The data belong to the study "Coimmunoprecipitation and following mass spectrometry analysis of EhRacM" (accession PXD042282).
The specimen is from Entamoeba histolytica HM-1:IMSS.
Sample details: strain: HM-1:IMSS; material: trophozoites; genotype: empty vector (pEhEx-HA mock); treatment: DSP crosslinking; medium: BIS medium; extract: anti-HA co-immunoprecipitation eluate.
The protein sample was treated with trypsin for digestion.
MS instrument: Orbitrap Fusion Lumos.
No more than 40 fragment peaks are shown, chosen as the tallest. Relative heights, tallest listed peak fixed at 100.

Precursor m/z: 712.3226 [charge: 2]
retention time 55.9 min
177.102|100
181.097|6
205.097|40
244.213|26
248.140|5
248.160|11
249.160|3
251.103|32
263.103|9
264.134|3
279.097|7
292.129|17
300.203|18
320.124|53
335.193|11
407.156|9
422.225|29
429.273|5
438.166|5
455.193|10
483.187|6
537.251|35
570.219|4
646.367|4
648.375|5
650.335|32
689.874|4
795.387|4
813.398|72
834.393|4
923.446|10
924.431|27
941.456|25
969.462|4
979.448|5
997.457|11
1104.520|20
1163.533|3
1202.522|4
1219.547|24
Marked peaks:
| m/z | ion |
|---|---|
| 248.160 | y2 |
| 335.193 | y3 |
| 422.225 | y4 |
| 537.251 | y5 |
| 650.335 | y6 |
| 813.398 | y7 |
| 941.456 | y8 |
| 1104.520 | y9 |
| 1219.547 | y10 |
| 205.097 | b2 |
| 320.124 | b3 |
| 483.187 | b4 |
| 795.387 | y7-H2O |
| 923.446 | y8-H2O |
| 924.431 | y8-NH3 |
| 1202.522 | y10-NH3 |
| 177.102 | a2 |
| 292.129 | a3 |
| 455.193 | a4 |
| 251.103 | internal DY-CO |
| 263.103 | internal FD |
| 279.097 | internal DY |
| 407.156 | internal DYQ |
| 570.219 | internal DYQY |
First choice: GFDYQYIDSSTK (prob. 99%)
Modified residues: none; Calculated mass: 1422.6303 Da; Bonds covered: 9 of 11; Organism: Entamoeba histolytica; Precursor neutral mass: 1422.631 Da